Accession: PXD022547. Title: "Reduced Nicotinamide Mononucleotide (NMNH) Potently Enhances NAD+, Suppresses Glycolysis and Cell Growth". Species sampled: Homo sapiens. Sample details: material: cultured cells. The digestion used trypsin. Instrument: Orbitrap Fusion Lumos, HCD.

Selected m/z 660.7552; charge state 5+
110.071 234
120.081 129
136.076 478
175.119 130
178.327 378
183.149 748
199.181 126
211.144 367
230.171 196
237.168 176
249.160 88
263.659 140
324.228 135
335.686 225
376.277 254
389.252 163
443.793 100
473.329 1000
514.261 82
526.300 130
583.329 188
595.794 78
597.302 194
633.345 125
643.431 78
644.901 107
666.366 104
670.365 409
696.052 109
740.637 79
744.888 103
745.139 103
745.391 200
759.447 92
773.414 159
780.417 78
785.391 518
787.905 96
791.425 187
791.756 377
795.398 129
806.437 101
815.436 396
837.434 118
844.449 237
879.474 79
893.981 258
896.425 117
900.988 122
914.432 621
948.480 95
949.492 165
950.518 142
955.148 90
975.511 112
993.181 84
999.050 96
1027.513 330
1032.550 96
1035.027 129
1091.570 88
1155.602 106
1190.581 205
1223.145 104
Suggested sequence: IPLLSDLTHQISK[+229.1629]DYGVYLEDSGHTLR
Confidence in the match: 99%
Modified residues: a TMT 6/10/11-plex tag on K13; Elemental formula: C145[13C]4H236N37[15N]O46; Calculated monoisotopic mass: 3298.7400 Da; Share of listed intensity explained: 46%; Bond coverage: 15 of 26; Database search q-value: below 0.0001; Measured neutral mass: 3298.740 Da
Assignments: 110.071 (Imm-H); 136.076 (Imm-Y); 175.119 (y1); 183.149 (a2); 211.144 (b2); 230.171 (whole tag); 263.659 (y4²⁺); 324.228 (b3); 335.686 (y6²⁺); 389.252 (y3); 514.261 (y9²⁺); 583.329 (y5); 595.794 (y10²⁺); 670.365 (y6); 785.391 (y7); 896.425 (y8-H2O); 914.432 (y8); 955.148 (y23³⁺); 1027.513 (y9); 1035.027 (y16²⁺); 1091.570 (y17²⁺); 1155.602 (y18²⁺); 1190.581 (y10)